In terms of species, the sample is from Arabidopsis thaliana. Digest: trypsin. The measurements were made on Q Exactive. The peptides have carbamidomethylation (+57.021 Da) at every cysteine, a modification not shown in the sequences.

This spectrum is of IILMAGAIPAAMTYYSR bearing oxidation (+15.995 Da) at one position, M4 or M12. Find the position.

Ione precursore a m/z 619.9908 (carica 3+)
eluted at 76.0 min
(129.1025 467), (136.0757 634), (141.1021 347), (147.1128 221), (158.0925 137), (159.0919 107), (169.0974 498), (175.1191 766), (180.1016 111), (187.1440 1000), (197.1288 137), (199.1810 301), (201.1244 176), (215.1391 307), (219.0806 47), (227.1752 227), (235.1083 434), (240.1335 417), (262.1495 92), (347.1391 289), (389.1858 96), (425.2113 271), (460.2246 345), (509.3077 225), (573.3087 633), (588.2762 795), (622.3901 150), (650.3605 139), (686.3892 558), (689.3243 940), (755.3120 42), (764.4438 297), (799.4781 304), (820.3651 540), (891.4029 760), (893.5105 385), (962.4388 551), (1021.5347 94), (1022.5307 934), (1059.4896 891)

Assigned site M4: IILM(+15.99)AGAIPAAMTYYSR. Looking at b(7) at 686.3892, y(7) at 891.4029 and y(9) at 1059.4896, the match is with M4, not with M12.

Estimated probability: 99%
Assigned peaks:
m/z 689.3243: y(5)
m/z 1059.4896: y(9)
m/z 588.2762: y(4)
m/z 175.1191: y(1)
m/z 891.4029: y(7)
m/z 136.0757: immonium Y
m/z 686.3892: b(7)
m/z 962.4388: y(8)
m/z 820.3651: y(6)
m/z 169.0974: int. PA
m/z 240.1335: int. PAA
m/z 141.1021: int. PA-CO
m/z 799.4781: b(8)
m/z 199.1810: a(2)
m/z 347.1391: int. M(+15.99)AGA
m/z 425.2113: y(3)
m/z 227.1752: b(2)
m/z 622.3901: b(7)-CH4SO
m/z 158.0925: y(1)-NH3
m/z 389.1858: int. LM(+15.99)AG
m/z 262.1495: y(2)
m/z 219.0806: int. M(+15.99)A